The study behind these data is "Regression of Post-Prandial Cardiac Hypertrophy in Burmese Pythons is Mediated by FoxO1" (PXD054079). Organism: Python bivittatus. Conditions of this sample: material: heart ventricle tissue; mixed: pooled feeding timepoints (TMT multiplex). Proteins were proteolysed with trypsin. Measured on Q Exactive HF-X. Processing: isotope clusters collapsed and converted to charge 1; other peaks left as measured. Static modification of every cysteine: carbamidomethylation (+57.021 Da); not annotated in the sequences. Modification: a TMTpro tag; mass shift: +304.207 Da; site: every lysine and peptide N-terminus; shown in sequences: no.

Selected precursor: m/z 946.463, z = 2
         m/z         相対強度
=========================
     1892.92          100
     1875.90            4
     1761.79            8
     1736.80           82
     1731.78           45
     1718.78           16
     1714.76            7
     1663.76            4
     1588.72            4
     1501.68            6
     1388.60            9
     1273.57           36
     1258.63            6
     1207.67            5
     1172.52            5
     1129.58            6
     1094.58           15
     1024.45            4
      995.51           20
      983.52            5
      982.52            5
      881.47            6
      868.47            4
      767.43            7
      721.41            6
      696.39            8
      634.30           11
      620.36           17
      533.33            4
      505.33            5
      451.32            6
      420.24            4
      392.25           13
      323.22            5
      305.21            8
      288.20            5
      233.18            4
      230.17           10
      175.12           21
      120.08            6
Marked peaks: 175.12: y1, 620.36: b3, 392.25: b1, 634.30: y5, 305.21: whole tag, 1258.63: b8, 120.08: imm. F, 1129.58: b7, 721.41: b4, 505.33: b2, 982.52: b6, 983.52: b6 isotope, 868.47: b5, 1024.45: y8
Shortlist: {"SIDTFNFECAVER": "99%"}
Modified residues: only the fixed ones
Formula: C76[13C]7H127N19[15N]2O27S
Monoisotopic mass: 1890.9107 Da
Backbone bonds with an ion: 9 of 12
Protein: Paraplegin (SPG7, A0A9F2R0X7)
Location: 474-486
Taxon: Python bivittatus
Precursor neutral mass: 1890.911 Da